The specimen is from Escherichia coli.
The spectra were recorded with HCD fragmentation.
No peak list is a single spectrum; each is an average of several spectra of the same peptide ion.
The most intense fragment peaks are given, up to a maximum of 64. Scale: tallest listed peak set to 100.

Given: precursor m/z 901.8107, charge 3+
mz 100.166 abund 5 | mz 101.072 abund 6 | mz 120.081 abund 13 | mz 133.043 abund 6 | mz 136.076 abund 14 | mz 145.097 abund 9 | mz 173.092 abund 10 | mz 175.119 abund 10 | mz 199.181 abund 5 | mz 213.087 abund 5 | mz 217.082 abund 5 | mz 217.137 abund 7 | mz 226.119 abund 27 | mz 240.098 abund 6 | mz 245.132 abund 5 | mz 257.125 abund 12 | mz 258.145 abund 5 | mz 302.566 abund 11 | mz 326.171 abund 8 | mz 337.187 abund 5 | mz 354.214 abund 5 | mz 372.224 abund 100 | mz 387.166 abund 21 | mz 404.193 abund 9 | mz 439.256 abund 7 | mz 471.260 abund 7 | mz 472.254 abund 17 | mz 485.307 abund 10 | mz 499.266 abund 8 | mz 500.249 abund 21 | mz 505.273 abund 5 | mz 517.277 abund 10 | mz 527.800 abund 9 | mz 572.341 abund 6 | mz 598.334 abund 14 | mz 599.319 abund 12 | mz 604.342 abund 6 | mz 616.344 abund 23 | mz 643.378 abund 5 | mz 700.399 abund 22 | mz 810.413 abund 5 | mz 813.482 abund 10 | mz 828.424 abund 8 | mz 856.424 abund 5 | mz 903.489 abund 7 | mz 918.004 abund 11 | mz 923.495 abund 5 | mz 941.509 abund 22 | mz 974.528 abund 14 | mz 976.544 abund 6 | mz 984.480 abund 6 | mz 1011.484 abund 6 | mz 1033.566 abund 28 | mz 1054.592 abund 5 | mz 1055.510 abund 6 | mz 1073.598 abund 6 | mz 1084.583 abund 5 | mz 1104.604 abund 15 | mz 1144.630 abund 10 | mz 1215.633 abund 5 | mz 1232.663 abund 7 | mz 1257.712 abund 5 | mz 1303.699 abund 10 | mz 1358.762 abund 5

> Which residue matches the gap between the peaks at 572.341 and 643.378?
The observed gap, 71.037, agrees with the residue mass of alanine (A), 71.037.

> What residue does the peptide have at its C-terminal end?
Residue: lysine (K).

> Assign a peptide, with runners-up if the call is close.
QQFIVPDIISC[+57.0215]VAQAGYLGASIPQK - 99%

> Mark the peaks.
* 372.224 = y3+
* 1033.566 = y10+
* 226.119 = internal PQ
* 616.344 = b5+
* 700.399 = y7+
* 941.509 = b8+
* 500.249 = b4-NH3+
* 387.166 = b3-NH3+
* 1104.604 = y11+
* 598.334 = b5-H2O+
* 136.076 = imm. Y
* 120.081 = imm. F
* 257.125 = b2+
* 599.319 = b5-NH3+
* 813.482 = y8+
* 1303.699 = y13+
* 517.277 = b4+
* 485.307 = y4+
* 404.193 = b3+
* 828.424 = b7+
* 326.171 = internal PDI
* 499.266 = b4-H2O+
* 439.256 = internal PDII
* 1232.663 = y12+
* 240.098 = b2-NH3+
* 133.043 = imm. C(cam)
* 572.341 = y5+
* 976.544 = y9+
* 101.072 = a1+
* 923.495 = b8-H2O+
* 213.087 = internal PD
* 1054.592 = b9+
* 643.378 = y6+
* 354.214 = y3-H2O+
* 810.413 = b7-H2O+
* 258.145 = y2-NH3+
* 1215.633 = y12-NH3+